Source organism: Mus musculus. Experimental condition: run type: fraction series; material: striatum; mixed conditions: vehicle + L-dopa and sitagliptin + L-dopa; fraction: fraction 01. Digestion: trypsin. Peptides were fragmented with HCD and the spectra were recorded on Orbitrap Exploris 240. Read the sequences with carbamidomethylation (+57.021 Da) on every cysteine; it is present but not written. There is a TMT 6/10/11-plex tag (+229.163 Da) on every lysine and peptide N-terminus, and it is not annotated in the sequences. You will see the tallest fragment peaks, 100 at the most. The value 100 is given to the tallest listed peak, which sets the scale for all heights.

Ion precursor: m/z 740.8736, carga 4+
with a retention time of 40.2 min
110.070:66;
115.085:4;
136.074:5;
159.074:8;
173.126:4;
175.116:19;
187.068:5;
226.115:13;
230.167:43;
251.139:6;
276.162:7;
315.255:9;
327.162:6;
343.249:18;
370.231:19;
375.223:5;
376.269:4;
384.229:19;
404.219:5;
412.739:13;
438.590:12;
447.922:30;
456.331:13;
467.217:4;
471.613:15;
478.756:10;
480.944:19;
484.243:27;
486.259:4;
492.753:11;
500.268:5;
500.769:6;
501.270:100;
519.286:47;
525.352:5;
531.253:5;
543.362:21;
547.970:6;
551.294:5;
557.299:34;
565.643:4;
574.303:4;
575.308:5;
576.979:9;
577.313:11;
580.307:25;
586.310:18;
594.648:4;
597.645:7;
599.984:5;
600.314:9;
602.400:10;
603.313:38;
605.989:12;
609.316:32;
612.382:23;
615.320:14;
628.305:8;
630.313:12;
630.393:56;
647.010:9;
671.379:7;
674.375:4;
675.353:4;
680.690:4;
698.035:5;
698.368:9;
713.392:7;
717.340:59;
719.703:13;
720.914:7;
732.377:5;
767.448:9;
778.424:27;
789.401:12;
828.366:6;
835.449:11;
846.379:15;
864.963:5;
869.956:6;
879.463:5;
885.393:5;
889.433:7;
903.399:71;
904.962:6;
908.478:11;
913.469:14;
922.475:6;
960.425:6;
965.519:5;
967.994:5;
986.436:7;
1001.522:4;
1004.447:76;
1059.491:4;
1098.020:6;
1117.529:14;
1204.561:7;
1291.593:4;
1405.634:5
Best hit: IISSHGCKVDNSSLTGESEPQTR - 99%
Mods: only the fixed ones; Molecular formula: C117[13C]8H208N34[15N]2O44S; Intensity explained: 72%; Bond coverage: 22 of 22; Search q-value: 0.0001; Protein match: Sodium/potassium-transporting ATPase subunit alpha-2 (Atp1a2, Q6PIE5); Observed mass: 2959.465 Da; Residues whose order the peaks leave open: none
Peak assignments: {"110.070": "Imm-H", "159.074": "int TG", "175.116": "y1", "187.068": "int GE", "226.115": "int PQ", "230.167": "whole tag", "251.139": "y4++", "276.162": "y2", "315.255": "a1", "327.162": "int PQT", "343.249": "b1", "375.223": "b5-H2O++", "384.229": "b5++", "404.219": "y3", "412.739": "b6++", "447.922": "b8+++", "456.331": "b2", "480.944": "b9+++", "484.243": "y4-NH3", "492.753": "b7++", "501.270": "y4", "519.286": "b10+++", "525.352": "b3-H2O", "543.362": "b3", "557.299": "b11+++", "575.308": "int GCK", "586.310": "b12+++", "602.400": "a4", "612.382": "b4-H2O", "615.320": "b13+++", "630.313": "y5", "630.393": "b4", "671.379": "b8++", "674.375": "int GCKV", "717.340": "y6", "720.914": "b9++", "732.377": "int CKVD", "767.448": "b5", "778.424": "b10++", "828.366": "y7-H2O", "835.449": "b11++", "846.379": "y7", "869.956": "b12-H2O++", "885.393": "y8-H2O", "903.399": "y8", "913.469": "b13-H2O++", "922.475": "b13++", "986.436": "y9-H2O", "1004.447": "y9", "1117.529": "y10", "1204.561": "y11", "1291.593": "y12", "1405.634": "y13"}